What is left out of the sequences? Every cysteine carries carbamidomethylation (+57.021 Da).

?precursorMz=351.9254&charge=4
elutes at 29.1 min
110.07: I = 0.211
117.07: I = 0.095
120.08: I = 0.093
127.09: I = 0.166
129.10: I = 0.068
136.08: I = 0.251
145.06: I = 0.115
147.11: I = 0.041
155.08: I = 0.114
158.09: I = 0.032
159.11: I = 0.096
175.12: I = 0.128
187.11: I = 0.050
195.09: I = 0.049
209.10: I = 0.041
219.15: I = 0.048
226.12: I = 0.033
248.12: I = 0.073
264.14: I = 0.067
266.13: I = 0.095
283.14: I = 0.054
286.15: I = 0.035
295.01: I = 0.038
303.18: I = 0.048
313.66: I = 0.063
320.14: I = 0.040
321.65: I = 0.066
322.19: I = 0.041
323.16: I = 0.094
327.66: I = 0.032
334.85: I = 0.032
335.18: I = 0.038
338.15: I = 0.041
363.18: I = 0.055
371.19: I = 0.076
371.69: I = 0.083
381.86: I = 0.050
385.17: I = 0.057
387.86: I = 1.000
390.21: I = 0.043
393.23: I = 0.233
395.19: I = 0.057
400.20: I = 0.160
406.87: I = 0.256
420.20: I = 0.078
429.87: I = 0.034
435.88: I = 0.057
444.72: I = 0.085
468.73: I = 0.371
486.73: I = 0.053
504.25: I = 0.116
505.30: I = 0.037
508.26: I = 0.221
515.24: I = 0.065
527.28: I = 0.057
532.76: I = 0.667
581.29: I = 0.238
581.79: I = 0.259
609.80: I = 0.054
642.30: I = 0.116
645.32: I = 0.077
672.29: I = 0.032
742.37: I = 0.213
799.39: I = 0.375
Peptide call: VSGPGAHGPHDAFR
Assignment confidence: 99%
Alternatives: none close
Modifications: none
Molecular formula: C61H89N21O18
Mass error: +2.2 ppm
Bonds covered: 13 of 13
Taxon: Homo sapiens
Measured neutral mass: 1403.672 Da
Peak assignments:
mz,ion
110.07,H immonium
117.07,internal SG-CO
120.08,F immonium
127.09,internal GP-CO
145.06,internal SG
155.08,internal GP
158.09,y(1)-NH3
159.11,a(2)
175.12,y(1)
187.11,b(2)
195.09,internal HG
209.10,internal AH
226.12,b(3)-H2O
266.13,internal GAH
283.14,internal GPGA
322.19,y(2)
363.18,internal PGAH
371.69,y(6)++
387.86,y(11)+++
393.23,y(3)
400.20,y(7)++
406.87,y(12)+++
420.20,internal PGAHG
435.88,y(13)+++
468.73,y(8)++
504.25,y(9)++
508.26,y(4)
532.76,y(10)++
581.29,y(11)++
581.79,y(11)++ 13C
609.80,y(12)++
645.32,y(5)
742.37,y(6)
799.39,y(7)

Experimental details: The analysed material came from Homo sapiens. Fragmentation was done with HCD.